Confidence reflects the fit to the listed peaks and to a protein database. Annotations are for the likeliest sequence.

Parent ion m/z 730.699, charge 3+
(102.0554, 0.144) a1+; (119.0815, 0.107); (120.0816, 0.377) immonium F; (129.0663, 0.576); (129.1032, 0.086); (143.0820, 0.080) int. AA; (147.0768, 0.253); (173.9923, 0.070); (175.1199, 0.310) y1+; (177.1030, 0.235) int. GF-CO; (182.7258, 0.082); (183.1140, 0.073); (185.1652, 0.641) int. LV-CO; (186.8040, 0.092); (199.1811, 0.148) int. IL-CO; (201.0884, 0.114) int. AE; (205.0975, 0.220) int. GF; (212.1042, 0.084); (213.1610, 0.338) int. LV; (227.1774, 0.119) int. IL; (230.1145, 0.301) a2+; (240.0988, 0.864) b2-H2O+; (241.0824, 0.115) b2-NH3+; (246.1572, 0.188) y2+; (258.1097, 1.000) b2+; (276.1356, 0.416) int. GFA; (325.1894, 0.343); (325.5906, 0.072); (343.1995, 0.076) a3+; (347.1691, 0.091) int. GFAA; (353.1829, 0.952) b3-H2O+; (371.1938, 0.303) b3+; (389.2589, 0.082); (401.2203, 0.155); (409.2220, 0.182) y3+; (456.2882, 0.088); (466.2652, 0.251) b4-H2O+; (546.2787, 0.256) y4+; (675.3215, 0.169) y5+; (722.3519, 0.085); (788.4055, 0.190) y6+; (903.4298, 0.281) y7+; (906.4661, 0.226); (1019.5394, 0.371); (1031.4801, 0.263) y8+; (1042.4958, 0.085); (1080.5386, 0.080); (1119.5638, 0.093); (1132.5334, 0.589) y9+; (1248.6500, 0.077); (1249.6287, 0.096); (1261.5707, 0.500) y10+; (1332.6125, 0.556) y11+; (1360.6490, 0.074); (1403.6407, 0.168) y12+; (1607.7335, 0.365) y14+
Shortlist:
* EQILVGFAAETQDIEHYAR, almost certain, 99%
Chemical formula: C97H148N26O32
Intensity explained: 76%
Organism: Bacillus subtilis
Residues the ladder does not order: E1-Q2, L4-V5, G6-F7

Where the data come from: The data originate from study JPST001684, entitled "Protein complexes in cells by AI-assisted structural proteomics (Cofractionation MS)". This one is from Bacillus subtilis subsp. subtilis str. 168. Experimental condition: strain: 168. Protein digestion was performed with trypsin. Mass spectrometer: Q Exactive.